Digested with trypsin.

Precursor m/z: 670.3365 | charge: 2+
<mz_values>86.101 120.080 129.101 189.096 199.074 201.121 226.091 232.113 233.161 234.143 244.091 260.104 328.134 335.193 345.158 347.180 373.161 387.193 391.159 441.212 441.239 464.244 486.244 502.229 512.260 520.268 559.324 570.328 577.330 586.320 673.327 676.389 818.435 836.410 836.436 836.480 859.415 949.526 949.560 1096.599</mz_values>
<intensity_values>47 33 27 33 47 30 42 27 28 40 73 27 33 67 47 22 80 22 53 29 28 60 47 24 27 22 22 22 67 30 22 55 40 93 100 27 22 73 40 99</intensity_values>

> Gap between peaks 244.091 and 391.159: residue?
The gap comes to 147.068. The residue that fits is phenylalanine (F), residue mass 147.068.

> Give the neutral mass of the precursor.
Using (m/z − 1.00728) × 2, the mass is 1338.658 Da.

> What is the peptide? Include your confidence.
  ENFIC[Carbamidomethyl]VLETSK [0.99]

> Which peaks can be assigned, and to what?
y2 = 234.143; y3 = 335.193; y4 = 464.244; y5 = 577.330; y6 = 676.389; y7 = 836.410; b2 = 244.091; b3 = 391.159; y1-H2O = 129.101; b4-H2O = 486.244; b7-NH3 = 859.415; internal C[Carbamidomethyl]VLE = 502.229; imm. F = 120.080

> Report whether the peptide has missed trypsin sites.
None.

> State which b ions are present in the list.
b2 and b3.

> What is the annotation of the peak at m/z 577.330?
At m/z 577.330 the ion is y5, which denotes the last 5 residues (LETSK), charge 1+.